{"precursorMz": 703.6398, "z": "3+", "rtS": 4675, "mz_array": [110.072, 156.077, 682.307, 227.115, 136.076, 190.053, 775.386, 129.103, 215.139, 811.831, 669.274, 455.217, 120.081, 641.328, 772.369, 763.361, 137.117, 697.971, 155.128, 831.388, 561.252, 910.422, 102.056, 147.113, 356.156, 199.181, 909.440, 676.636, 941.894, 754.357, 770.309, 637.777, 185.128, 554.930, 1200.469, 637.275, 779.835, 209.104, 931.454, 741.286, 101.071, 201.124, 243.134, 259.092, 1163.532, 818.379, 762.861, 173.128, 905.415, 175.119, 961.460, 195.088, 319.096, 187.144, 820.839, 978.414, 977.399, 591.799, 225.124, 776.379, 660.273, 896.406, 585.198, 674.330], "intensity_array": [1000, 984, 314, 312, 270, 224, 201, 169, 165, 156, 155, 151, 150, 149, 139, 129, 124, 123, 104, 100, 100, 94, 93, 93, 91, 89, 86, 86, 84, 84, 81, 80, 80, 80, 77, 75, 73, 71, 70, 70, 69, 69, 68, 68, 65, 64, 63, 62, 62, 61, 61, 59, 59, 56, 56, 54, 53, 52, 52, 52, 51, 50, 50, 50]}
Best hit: (+42.01)-M(+15.99)EEHGVTQTEHMATIEAH
P(correct): 0.99
Modifications: acetylation on the N-terminus and oxidation on M1 | Molecular formula: C86H133N25O33S2 | Error: +1.7 ppm | Share of listed intensity explained: 66% | Taxon: Homo sapiens
Peak labels:
- 101.07: imm Q
- 102.06: imm E
- 110.07: imm H
- 156.08: y1
- 173.13: int VT-CO
- 187.14: int TI-CO
- 190.05: b1
- 195.09: int HG
- 201.12: int VT
- 209.10: y2-H2O
- 215.14: int TI
- 225.12: int IE-H2O
- 227.12: y2
- 243.13: int IE
- 259.09: int EE
- 319.10: b2
- 356.16: y3
- 455.22: y8^2
- 561.25: y10-H2O^2
- 585.20: b4
- 641.33: y6
- 660.27: b11-H2O^2
- 669.27: b11^2
- 682.31: precursor-CH4SO^3
- 697.97: precursor-NH3^3
- 741.29: b6
- 754.36: y7-H2O
- 762.86: y14^2
- 770.31: b13^2
- 772.37: y7
- 811.83: b14-H2O^2
- 820.84: b14^2
- 831.39: y15^2
- 941.89: b16^2

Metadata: Sample: Homo sapiens. Conditions of this sample: material: formalin-fixed paraffin-embedded tumor tissue; clinical group: diffuse large B-cell lymphoma; mixed: patient tumor and super-SILAC cell line standard; extract: tryptic peptides, strong anion exchange fractionation. Precursor fragmentation: HCD.